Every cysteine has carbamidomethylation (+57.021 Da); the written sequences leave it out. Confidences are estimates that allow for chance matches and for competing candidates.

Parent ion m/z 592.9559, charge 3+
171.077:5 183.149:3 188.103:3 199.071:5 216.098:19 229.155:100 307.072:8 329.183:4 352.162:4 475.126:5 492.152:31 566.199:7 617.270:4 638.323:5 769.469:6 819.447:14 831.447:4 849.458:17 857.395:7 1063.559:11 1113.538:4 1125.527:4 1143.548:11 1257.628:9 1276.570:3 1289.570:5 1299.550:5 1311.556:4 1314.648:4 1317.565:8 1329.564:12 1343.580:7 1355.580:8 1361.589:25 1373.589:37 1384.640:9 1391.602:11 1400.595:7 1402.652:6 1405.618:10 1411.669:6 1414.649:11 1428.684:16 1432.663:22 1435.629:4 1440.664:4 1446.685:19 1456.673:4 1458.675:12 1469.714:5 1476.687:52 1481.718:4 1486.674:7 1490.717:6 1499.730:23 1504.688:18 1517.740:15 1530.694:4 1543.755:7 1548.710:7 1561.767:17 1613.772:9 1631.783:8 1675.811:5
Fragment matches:
| m/z | ion |
|---|---|
| 229.155 | y(2) +PL |
| 638.323 | y(11)^2 |
| 1490.717 | y(13) +NT |
| 1561.767 | y(14) +A |
| 1675.811 | y(15) +N |
| 216.098 | b(2) +TN |
| 1435.629 | b(13) |
| 1548.710 | b(14) +L |
| 1257.628 | y(11)-H2O |
| 1543.755 | y(14)-H2O |
| 199.071 | b(2)-NH3 |
| 1530.694 | b(14)-H2O |
| 188.103 | a(2) |
Candidate: TNANTPDRLQQASLPL, carrying a calcium ion in place of two protons (+37.947 Da) at an undetermined site 0.40

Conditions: The sample was sourced from Caenorhabditis elegans. Recorded for this sample: strain: syp-4::ha(ie29); gfp::cosa-1(meIs8); genotype: HA-tagged SYP-4, GFP-tagged COSA-1; material: meiotic nuclei from germline; time: young adult (48 hours after L1); medium: peptone-enriched nematode growth medium with E. coli OP50; treatment: bait: anti-HA antibody (SYP-4::HA); extract: anti-HA immunoprecipitation, in-gel digestion. The peptides come from proteins digested with chymotrypsin.